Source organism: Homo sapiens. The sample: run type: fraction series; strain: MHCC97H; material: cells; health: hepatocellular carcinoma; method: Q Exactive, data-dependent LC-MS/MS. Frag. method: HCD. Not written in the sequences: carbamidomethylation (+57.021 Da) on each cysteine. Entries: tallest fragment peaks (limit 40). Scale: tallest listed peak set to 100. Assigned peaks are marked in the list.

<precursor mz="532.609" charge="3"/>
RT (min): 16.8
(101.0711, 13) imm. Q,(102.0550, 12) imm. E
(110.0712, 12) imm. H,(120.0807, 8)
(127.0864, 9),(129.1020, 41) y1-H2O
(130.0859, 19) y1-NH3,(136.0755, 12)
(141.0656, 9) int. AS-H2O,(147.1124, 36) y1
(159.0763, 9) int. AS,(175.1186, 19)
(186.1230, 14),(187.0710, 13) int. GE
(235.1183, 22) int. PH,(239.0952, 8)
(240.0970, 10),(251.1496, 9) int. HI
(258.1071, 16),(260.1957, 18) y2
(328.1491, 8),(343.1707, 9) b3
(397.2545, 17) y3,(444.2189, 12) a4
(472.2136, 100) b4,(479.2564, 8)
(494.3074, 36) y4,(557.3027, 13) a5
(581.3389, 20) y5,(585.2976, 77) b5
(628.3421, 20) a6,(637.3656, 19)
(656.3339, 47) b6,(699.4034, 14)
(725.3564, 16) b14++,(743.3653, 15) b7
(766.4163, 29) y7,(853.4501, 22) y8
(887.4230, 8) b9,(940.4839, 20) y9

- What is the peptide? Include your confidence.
  RGEEIASSGQSPHIK (firm, 99%)

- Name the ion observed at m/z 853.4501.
  m/z 853.4501 is labelled y8, which refers to the last 8 residues (SGQSPHIK), charge 1+.

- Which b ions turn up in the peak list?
  b3, b4, b5, b6, b7, b9 and b14.